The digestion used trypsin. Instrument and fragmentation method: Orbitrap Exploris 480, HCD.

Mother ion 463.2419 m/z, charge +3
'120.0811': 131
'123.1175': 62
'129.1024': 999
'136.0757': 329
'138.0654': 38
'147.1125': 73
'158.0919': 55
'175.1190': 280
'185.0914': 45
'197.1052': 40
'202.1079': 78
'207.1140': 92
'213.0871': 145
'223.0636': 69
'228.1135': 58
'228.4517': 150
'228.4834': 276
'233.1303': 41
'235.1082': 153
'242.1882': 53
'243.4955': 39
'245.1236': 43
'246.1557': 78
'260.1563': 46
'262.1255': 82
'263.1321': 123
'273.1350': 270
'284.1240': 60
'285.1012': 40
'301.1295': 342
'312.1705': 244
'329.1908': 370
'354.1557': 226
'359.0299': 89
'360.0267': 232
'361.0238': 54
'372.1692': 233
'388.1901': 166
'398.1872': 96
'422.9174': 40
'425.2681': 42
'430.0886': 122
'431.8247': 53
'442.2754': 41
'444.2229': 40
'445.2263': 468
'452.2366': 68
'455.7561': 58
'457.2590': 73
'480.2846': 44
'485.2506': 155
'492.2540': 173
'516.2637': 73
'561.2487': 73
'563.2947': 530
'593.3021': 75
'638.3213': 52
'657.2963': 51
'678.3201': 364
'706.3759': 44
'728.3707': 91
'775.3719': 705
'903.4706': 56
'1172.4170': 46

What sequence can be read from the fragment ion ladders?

With m/z 463.2419 and charge 3+, the precursor has a neutral mass of 1386.704 Da.

Beginning at water plus a proton (19.018), read the y ions from the C-terminus:
y1 175.1190: +156.1012 = R
y3 329.1908: +154.0718 = a gap consistent with G + P
y4 492.2540: +163.0632 = Y
y5 563.2947: +71.0407 = A
y6 678.3201: +115.0254 = D
y7 775.3719: +97.0518 = P
y8 903.4706: +128.0987 = K
Subtracting the last y ion from MH+: 484.24 = an unassigned stretch

The b series is read from the N-terminus and starts from a proton (1.007):
b2 301.1295: +300.1222 = a gap consistent with H + Y, or N + W
b3 372.1692: +71.0397 = A
b4 485.2506: +113.0814 = L/I

These singly charged ions give only part of the sequence: [gap 300.1222]ALKPDAY[gap 154.0718]R. L is written for L/I.

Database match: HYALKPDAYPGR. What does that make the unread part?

HY weighs 300.122, for the gap of 300.1222.
PG weighs 154.074, for the gap of 154.0718.
Whole peptide: calculated 1386.704 Da, measured 1386.704.

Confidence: near certain
Peak identities: 136.08 [imm. Y]; 158.09 [y_1-NH3+]; 175.12 [y_1+]; 185.09 [internal-PD-CO]; 207.11 [internal-YA-CO]; 213.09 [internal-PD]; 235.11 [internal-YA]; 242.19 [internal-LK]; 273.14 [a_2+]; 284.12 [internal-PDA]; 301.13 [b_2+]; 312.17 [y_3-NH3+]; 329.19 [y_3+]; 354.16 [b_3-H2O+]; 372.17 [b_3+]; 388.19 [y_7++]; 452.24 [y_8++]; 457.26 [a_4+]; 485.25 [b_4+]; 492.25 [y_4+]; 563.29 [y_5+]; 678.32 [y_6+]; 775.37 [y_7+]; 903.47 [y_8+]